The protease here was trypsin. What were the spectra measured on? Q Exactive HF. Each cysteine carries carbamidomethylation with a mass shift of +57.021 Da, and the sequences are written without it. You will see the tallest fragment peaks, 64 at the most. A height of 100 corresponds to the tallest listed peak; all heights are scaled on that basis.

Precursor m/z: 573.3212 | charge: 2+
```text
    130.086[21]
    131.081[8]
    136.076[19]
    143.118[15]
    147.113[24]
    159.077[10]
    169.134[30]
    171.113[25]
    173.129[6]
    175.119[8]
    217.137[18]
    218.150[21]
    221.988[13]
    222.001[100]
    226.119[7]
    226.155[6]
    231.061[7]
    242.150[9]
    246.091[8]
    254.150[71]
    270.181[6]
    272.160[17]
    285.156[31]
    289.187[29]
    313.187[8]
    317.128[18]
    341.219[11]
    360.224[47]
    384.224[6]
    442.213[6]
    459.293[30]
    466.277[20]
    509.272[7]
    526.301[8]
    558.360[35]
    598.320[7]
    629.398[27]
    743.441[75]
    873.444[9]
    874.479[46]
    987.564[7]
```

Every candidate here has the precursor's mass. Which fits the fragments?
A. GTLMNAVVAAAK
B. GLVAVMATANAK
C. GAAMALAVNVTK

Answer: A

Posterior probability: 0.99
Peak annotations: 130.086 is y1-NH3, 131.081 is a2, 143.118 is int. AV-CO, 147.113 is y1, 159.077 is b2, 171.113 is int. AV, 218.150 is y2, 242.150 is int. VAA, 246.091 is int. MN, 254.150 is b3-H2O, 270.181 is int. AVV, 272.160 is b3, 285.156 is int. NAV, 289.187 is y3, 313.187 is int. VAAA, 317.128 is int. MNA, 341.219 is int. AVVA, 360.224 is y4, 384.224 is int. NAVV, 459.293 is y5, 558.360 is y6, 629.398 is y7, 743.441 is y8, 874.479 is y9, 987.564 is y10